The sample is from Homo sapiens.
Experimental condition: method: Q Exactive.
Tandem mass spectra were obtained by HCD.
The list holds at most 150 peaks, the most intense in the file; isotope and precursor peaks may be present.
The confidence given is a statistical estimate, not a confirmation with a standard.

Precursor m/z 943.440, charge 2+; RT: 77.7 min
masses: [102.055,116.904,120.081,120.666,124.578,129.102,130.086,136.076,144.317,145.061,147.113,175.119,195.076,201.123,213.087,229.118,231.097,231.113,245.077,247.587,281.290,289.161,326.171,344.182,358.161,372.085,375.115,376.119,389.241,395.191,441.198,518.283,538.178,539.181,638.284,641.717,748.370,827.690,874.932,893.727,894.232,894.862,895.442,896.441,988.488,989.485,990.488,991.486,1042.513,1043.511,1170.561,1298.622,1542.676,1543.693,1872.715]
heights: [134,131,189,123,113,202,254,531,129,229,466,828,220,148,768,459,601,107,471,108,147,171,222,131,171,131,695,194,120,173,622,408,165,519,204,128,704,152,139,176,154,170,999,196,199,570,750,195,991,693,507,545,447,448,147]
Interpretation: ETLDQ[Deamidated]QQFFTEEELK
Confidence: very likely
Formula: C83H124N18O32 | Protein match: Nucleobindin-2 (NUCB2, P80303) | Location: 334-348 | Protein's organism: Homo sapiens | Neutral mass: 1884.865 Da
Assigned peaks: y1 +K at 147.113, y3 +EL at 389.241, y4 +E at 518.283, y6 +TE at 748.370, y7 +F at 895.442, y8 +F at 1042.513, y9 +Q at 1170.561, y10 +Q at 1298.622, y12 +DQ[Deamidated] at 1542.676, b2 +ET at 231.097, b3 +L at 344.182, y1-18 at 129.102, y1-17 at 130.086, b2-18 at 213.087, b3-18 at 326.171, b4-18 at 441.198, a1 at 102.055, internal-LD-28 at 201.123, internal-LD at 229.118, internal-DQ[Deamidated] at 245.077, internal-LDQ[Deamidated] at 358.161, imm(F) at 120.081, y7+i at 896.441, y8+i at 1043.511, y12+i at 1543.693